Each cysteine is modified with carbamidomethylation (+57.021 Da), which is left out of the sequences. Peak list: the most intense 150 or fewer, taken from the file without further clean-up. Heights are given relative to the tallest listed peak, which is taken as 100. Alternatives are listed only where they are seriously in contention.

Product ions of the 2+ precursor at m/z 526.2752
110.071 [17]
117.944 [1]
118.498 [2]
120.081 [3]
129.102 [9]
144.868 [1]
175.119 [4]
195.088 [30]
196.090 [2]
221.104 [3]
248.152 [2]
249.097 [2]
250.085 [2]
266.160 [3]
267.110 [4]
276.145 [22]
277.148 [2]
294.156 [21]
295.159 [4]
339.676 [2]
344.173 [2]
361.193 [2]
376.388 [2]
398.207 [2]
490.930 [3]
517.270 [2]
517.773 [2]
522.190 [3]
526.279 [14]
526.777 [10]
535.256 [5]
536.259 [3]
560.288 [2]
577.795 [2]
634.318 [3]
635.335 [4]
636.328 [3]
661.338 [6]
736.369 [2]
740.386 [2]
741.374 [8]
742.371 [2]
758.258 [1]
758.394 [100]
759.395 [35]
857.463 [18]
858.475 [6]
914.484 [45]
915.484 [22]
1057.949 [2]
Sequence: HGVPTAQWR, high, 99%
Calculated mass: 1050.5359 Da
Share of listed intensity explained: 78%
Cleavages seen: 6 of 8
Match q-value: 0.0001
Measured neutral mass: 1050.536 Da
Peak identities: 110.071 Imm-H, 175.119 y1, 195.088 b2, 196.090 b2 isotope, 266.160 a3, 276.145 b3-H2O, 277.148 b3-H2O isotope, 294.156 b3, 295.159 b3 isotope, 344.173 y2-NH3, 517.270 parent-H2O++, 517.773 parent-H2O++ isotope, 560.288 y4, 661.338 y5, 740.386 y6-H2O, 741.374 y6-NH3, 742.371 y6-NH3 isotope, 758.394 y6, 759.395 y6 isotope, 857.463 y7, 914.484 y8, 915.484 y8 isotope

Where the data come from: Species sampled: Rattus norvegicus. Cleavage enzyme: trypsin. Recorded with HCD fragmentation (instrument: Orbitrap Exploris 480).